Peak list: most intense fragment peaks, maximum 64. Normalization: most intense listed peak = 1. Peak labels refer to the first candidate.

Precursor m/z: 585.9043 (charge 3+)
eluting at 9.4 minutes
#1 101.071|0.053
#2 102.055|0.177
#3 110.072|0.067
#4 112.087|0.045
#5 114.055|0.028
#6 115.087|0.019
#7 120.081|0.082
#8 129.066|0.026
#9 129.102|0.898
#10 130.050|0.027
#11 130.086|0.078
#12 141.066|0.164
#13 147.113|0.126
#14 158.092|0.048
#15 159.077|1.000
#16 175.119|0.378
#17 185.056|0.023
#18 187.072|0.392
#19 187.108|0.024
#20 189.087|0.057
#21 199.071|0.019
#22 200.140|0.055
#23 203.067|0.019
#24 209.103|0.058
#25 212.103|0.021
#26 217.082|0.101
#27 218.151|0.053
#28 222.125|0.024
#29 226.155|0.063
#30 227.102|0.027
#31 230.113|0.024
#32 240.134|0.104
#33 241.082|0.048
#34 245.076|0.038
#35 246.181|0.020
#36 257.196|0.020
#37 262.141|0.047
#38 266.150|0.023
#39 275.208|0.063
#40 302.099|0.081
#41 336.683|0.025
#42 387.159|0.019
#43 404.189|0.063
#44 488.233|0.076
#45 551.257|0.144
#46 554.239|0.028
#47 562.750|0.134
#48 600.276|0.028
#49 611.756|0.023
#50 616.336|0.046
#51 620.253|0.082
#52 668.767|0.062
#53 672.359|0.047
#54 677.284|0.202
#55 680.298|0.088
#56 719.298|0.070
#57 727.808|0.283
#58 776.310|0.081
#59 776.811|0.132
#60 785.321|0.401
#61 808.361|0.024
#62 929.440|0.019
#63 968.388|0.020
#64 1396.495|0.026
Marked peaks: y1 175.12, y3 404.19, y4 551.26, y5 680.30, y6 808.36, y7 968.39, y8^2 562.75, y10^2 677.28, y11^2 727.81, y12^2 785.32, b2 187.07, b3 302.10, y1-NH3 158.09, y3-NH3 387.16, y8-NH3^2 554.24, y9-NH3^2 611.76, y10-NH3^2 668.77, y11-NH3^2 719.30, y12-H2O^2 776.31, y12-NH3^2 776.81, a2 159.08, internal DT-CO 189.09, internal DT-H2O 199.07, internal DT 217.08, imm. Q 101.07, imm. E 102.06, imm. R-NH3 112.09, imm. F 120.08
Potential peptides:
* DADTNDRC[Carbamidomethyl]QEFNDR (prob. 99%)
Mods: carbamidomethylation on C8
Share of listed intensity explained: 62%
Cleavages seen: 10 of 13
Source protein: Synaptotagmin-3 (SYT3, Q9BQG1)
Observed mass: 1754.691 Da

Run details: Species of origin: Homo sapiens. Sample conditions: run type: fraction series; material: post-mortem brain tissue; clinical group: dementia; fraction: ERLIC fraction 17. Enzymatic digestion was performed using trypsin. The experiment used HCD for fragmentation.